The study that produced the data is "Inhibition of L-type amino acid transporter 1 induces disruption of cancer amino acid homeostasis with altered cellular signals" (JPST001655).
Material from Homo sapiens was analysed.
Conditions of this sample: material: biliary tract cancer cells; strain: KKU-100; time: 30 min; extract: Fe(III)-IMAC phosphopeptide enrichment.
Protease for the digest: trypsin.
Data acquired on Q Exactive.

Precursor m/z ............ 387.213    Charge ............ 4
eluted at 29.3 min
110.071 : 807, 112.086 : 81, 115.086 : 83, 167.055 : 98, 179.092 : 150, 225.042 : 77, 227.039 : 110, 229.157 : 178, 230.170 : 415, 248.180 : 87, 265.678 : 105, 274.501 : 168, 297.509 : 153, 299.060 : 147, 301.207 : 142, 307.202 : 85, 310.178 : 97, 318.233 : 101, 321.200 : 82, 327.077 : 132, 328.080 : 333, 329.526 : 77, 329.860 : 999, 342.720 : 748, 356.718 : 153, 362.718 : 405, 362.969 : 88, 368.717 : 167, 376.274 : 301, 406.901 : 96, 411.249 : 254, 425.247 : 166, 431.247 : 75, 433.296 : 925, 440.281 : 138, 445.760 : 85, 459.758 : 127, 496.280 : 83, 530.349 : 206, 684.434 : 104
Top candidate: (tmt)-ARPSAHS(ph)PGK(tmt), secure
Modified residues: a TMT 6/10/11-plex tag on the N-terminus, phosphorylation on S7 and a TMT 6/10/11-plex tag on K10
Monoisotopic mass: 1544.8230 Da
Backbone bonds with an ion: 8 of 9
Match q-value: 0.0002
Source protein: Trinucleotide repeat-containing gene 18 protein (TNRC18, O15417)
Residues: 2710-2719
Organism: Homo sapiens
Matched peaks: [(376.274, "y1+"), (433.296, "y2+"), (530.349, "y3+"), (265.678, "y3++"), (301.207, "b1+"), (229.157, "b2++"), (321.200, "b4++"), (356.718, "b5++"), (425.247, "b6++"), (368.717, "y5-H3PO4++"), (496.280, "y8-H3PO4++"), (440.281, "b2-NH3+"), (459.758, "b7-H3PO4++"), (362.718, "parent-H3PO4++++"), (110.071, "H immonium"), (112.086, "R-NH3 immonium"), (230.170, "tag ion"), (362.969, "parent-H3PO4++++ M+1")]